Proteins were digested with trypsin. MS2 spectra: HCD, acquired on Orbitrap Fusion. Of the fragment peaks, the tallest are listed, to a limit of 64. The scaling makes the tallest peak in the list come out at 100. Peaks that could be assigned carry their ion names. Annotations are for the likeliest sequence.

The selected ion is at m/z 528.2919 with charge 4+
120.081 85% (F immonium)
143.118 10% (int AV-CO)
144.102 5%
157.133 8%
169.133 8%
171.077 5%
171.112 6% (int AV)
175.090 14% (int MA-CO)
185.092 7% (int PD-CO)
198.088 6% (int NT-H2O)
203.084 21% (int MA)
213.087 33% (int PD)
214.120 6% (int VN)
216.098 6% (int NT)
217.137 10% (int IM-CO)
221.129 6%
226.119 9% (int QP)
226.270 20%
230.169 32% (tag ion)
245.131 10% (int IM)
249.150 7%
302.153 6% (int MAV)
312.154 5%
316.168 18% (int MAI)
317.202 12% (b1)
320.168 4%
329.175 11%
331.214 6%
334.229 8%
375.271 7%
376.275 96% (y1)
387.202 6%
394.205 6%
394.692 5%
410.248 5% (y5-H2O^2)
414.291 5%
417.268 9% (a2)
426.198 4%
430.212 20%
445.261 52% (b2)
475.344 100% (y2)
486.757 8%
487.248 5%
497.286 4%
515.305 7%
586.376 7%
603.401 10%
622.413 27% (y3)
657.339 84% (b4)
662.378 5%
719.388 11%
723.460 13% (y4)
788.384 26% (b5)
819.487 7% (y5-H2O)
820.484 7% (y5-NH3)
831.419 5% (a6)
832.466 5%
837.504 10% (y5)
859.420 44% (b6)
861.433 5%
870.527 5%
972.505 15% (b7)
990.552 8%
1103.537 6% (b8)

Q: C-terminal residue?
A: It is lysine (K).

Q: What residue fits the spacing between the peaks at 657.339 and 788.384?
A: They sit 131.045 apart, and that matches methionine (M) (residue mass 131.040).

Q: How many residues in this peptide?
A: A total of 15 residues.

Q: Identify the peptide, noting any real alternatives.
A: [TMT6plex]-SQPDMAIMAVNTFVK[TMT6plex]
Confidence in the match: 0.99

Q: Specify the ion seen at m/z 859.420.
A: m/z 859.420 is labelled b6, which refers to the first 6 residues (SQPDMA), charge 1+.